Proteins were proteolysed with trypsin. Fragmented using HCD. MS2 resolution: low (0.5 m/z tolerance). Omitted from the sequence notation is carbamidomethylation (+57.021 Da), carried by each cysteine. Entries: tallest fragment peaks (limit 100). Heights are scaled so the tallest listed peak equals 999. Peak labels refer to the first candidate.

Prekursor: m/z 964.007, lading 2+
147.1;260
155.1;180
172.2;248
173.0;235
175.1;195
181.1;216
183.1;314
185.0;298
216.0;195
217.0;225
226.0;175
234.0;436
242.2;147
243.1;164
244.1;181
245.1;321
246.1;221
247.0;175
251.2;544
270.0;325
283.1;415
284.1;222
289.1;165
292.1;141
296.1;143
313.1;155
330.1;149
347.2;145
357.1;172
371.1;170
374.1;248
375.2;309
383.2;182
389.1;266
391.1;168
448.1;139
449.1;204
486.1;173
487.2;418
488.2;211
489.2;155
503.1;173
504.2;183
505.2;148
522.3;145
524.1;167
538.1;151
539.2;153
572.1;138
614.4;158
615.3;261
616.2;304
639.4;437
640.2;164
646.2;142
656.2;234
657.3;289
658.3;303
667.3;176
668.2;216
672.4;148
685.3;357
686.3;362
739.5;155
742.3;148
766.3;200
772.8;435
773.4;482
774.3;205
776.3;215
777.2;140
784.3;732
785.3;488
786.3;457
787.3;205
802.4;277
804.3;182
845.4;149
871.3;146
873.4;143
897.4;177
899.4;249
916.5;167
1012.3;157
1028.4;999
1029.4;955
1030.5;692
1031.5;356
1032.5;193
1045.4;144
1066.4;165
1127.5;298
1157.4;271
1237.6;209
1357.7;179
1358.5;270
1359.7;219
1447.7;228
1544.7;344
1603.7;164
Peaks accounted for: y(1) +K = 147.1, y(2) +S = 234.0, y(3) +L = 347.2, y(6) +LDA = 646.2, y(11) = 1237.6, y(13) +PL = 1447.7, y(14) +P = 1544.7, y(14)^2 = 773.4, b(2) +(carb)-EP = 270.0, b(3) +L = 383.2, y(2)-H2O = 216.0, y(2)-NH3 = 217.0, y(3)-NH3 = 330.1, b(6)-H2O = 672.4, a(2) = 242.2
Candidate peptides:
  (carb)-EPLPPLSEDFLLDALSK - 40%
Measured neutral mass: 1925.999 Da